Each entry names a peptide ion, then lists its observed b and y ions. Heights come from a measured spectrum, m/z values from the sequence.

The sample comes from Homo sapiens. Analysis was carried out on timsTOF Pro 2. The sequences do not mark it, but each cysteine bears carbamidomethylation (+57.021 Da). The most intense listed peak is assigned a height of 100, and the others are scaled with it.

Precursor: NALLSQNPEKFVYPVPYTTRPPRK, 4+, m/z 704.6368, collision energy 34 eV
299.171	73	b(3)+
412.255	66	b(4)+
497.319	93	y(4)+
656.380	85	y(11)++
737.912	70	y(12)++
860.980	100	y(14)++
1038.075	61	y(17)++
1095.097	34	y(18)++
1115.632	22	y(9)+
1242.648	36	b(11)+

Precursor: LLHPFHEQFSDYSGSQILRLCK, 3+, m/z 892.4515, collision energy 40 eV
364.234	67	b(3)+
802.497	99	y(6)+
874.457	87	b(7)+
965.970	100	y(16)++
1128.563	69	b(19)++
1156.560	76	y(19)++
1161.641	42	y(10)+
1225.089	58	y(20)++
1324.704	76	y(11)+

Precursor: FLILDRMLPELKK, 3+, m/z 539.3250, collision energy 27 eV
261.160	20	b(2)+
275.208	13	y(2)+
379.732	26	b(6)++
445.252	18	b(7)++
507.810	24	y(8)++
517.334	19	y(4)+
565.324	47	y(9)++
614.387	17	y(5)+
614.842	14	b(10)++
621.866	61	y(10)++
678.408	100	y(11)++
727.471	17	y(6)+
734.950	82	y(12)++
735.431	26	b(12)++
858.512	15	y(7)+
889.496	7	b(7)+
1002.581	7	b(8)+

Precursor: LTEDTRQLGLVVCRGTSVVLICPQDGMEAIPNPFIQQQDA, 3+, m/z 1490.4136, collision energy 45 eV
589.258	38	y(5)+
946.463	63	y(8)+
1156.144	51	b(21)++
1157.559	24	y(10)+
1236.159	46	b(22)++
1341.680	22	y(12)+
1492.734	100	y(27)++

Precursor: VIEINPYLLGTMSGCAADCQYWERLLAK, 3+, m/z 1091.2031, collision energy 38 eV
342.202	30	b(3)+
455.286	32	b(4)+
569.329	100	b(5)+
666.382	29	b(6)+
729.462	14	y(6)+
776.882	37	y(12)++
829.445	12	b(7)+
920.927	41	y(15)++
942.529	17	b(8)+
964.443	31	y(16)++
1029.963	36	y(17)++
1055.614	3	b(9)+
1080.487	31	y(18)++
1108.998	43	y(19)++
1165.540	44	y(20)++
1213.683	14	b(11)+
1222.082	27	y(21)++
1303.614	20	y(22)++
1352.140	45	y(23)++
1409.161	49	y(24)++
1465.703	6	y(25)++
1471.188	15	b(25)++
1527.730	24	b(26)++
1530.225	14	y(26)++

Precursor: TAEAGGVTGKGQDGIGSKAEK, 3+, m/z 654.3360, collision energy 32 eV
302.135	58	b(3)+
373.172	80	b(4)+
487.215	32	b(6)+
562.320	6	y(5)+
586.283	50	b(7)+
615.292	52	b(14)++
619.341	51	y(6)+
637.839	48	y(13)++
688.362	35	y(14)++
732.425	16	y(7)+
737.897	44	y(15)++
766.407	60	y(16)++
789.446	48	y(8)+
794.918	90	y(17)++
830.437	100	y(18)++
894.958	53	y(19)++
904.473	34	y(9)+
930.477	71	y(20)++
1089.553	37	y(11)+
1342.660	46	b(15)+

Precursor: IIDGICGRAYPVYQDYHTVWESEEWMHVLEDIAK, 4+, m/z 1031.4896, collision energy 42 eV
331.234	59	y(3)+
560.284	39	b(10)++
575.304	62	y(5)+
672.339	100	b(6)+
688.388	33	y(6)+
787.456	41	y(7)+
861.419	28	b(15)++
924.515	36	y(8)+
951.441	48	y(15)++
1011.481	75	b(17)++
1062.004	39	b(18)++
1119.562	33	b(10)+
1241.635	53	y(10)+
1370.677	59	y(11)+
1586.752	27	y(13)+

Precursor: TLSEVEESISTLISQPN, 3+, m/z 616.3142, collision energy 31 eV
230.114	100	y(2)+
302.171	35	b(3)+
358.172	24	y(3)+
431.214	3	b(4)+
445.204	40	y(4)+
530.282	31	b(5)+
558.288	31	y(5)+
788.367	30	b(7)+
875.399	38	b(8)+
988.483	17	b(9)+
1075.515	23	b(10)+

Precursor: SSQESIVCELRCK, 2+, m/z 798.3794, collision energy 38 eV
432.173	53	b(4)+
463.245	100	y(3)+
519.205	47	b(5)+
576.329	57	y(4)+
632.289	75	b(6)+
705.371	62	y(5)+
731.357	75	b(7)+
865.402	71	y(6)+
964.470	74	y(7)+
1020.430	62	b(9)+
1077.554	39	y(8)+
1164.586	63	y(9)+
1293.629	66	y(10)+
1449.646	29	b(12)+